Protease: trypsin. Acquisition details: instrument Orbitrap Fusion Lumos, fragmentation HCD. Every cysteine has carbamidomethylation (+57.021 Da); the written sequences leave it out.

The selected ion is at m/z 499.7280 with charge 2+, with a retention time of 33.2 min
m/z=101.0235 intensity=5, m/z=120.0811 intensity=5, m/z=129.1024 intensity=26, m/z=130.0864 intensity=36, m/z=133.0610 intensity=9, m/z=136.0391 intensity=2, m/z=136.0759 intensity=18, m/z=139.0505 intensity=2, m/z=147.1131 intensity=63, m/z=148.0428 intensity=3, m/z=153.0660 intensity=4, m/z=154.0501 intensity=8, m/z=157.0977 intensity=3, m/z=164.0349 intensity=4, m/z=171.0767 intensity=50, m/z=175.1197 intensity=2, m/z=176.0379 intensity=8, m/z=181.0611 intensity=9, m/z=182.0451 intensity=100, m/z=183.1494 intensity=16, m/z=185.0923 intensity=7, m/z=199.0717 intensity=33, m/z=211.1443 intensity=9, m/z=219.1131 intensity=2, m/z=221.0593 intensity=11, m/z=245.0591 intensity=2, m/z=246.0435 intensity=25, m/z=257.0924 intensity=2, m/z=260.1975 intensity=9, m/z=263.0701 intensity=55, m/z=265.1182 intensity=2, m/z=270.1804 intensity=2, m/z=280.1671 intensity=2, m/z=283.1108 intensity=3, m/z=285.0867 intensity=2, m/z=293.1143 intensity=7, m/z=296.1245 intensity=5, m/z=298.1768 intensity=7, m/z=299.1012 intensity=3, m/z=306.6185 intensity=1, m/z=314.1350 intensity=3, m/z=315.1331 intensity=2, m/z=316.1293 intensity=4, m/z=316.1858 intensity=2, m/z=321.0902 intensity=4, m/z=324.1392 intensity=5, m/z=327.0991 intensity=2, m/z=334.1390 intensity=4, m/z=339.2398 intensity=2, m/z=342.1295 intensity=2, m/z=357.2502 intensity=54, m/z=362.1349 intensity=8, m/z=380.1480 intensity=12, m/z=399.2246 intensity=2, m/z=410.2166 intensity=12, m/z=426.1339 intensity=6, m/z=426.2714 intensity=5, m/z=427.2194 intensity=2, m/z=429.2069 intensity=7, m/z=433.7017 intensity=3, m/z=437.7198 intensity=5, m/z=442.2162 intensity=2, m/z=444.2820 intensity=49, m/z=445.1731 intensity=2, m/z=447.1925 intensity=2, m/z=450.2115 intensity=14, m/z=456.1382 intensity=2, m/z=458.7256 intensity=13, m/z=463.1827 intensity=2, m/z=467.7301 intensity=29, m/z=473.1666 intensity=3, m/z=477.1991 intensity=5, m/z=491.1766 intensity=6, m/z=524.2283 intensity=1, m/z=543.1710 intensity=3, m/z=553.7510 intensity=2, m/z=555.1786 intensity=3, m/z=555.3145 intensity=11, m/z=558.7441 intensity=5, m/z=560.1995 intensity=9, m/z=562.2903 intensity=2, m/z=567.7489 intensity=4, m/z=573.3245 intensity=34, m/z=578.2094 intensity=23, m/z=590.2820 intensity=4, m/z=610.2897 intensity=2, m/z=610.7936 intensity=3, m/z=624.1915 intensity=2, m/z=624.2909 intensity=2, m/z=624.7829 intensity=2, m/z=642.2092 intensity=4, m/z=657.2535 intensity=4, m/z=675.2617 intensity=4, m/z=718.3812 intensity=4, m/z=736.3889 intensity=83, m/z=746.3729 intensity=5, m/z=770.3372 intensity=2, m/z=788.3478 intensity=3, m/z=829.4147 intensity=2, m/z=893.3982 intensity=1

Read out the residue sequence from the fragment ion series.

The neutral mass is 997.441 Da for the 2+ precursor at m/z 499.7280.

The y-ion series, read from the C-terminus, with a start of 19.018 (water plus a proton):
y1 147.1131: +128.0953 = K
y2 260.1975: +113.0844 = L/I
y3 357.2502: +97.0527 = P
y4 444.2820: +87.0318 = S
y5 573.3245: +129.0425 = E
y6 736.3889: +163.0644 = Y
Going from the last y ion to the whole peptide (MH+): 262.06 = possibly D + M(+15.99)

Take a proton (1.007) as the start and read the b series from the N-terminus:
b2 263.0701: +262.0628 = possibly D + M(+15.99), or M + M
b3 426.1339: +163.0638 = Y
b4 555.1786: +129.0447 = E
b5 642.2092: +87.0306 = S
Gap between the last b ion and the whole peptide (MH+, less water): 338.23 = an open gap

Reading, N- to C-terminus: [262.0628 Da]YESPLK (unresolved stretches are given as masses). Read L as L or I.

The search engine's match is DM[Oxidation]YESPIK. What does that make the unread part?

262.0628 Da is DM[Oxidation], whose residues add up to 262.062.
Whole peptide: calculated 997.443 Da, measured 997.441.

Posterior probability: 0.99
Labelled peaks:
| m/z | ion |
|---|---|
| 129.1024 | y1-H2O |
| 130.0864 | y1-NH3 |
| 136.0759 | immonium Y |
| 147.1131 | y1 |
| 157.0977 | internal-SP-CO |
| 183.1494 | internal-PI-CO |
| 185.0923 | internal-SP |
| 199.0717 | b2-CH4SO |
| 211.1443 | internal-PI |
| 245.0591 | b2-H2O |
| 260.1975 | y2 |
| 263.0701 | b2 |
| 265.1182 | internal-YE-CO |
| 280.1671 | internal-SPI-H2O |
| 293.1143 | internal-YE |
| 296.1245 | internal-ESP-H2O |
| 298.1768 | internal-SPI |
| 314.1350 | internal-ESP |
| 339.2398 | y3-H2O |
| 357.2502 | y3 |
| 362.1349 | b3-CH4SO |
| 380.1480 | internal-YES |
| 410.2166 | y7-CH4SO 2+ |
| 426.1339 | b3 |
| 426.2714 | y4-H2O |
| 427.2194 | internal-ESPI |
| 433.7017 | y7-NH3 2+ |
| 442.2162 | y7 2+ |
| 444.2820 | y4 |
| 467.7301 | parent-CH4SO 2+ |
| 477.1991 | internal-YESP |
| 491.1766 | b4-CH4SO |
| 555.1786 | b4 |
| 555.3145 | y5-H2O |
| 573.3245 | y5 |
| 578.2094 | b5-CH4SO |
| 642.2092 | b5 |
| 675.2617 | b6-CH4SO |
| 718.3812 | y6-H2O |
| 736.3889 | y6 |
| 788.3478 | b7-CH4SO |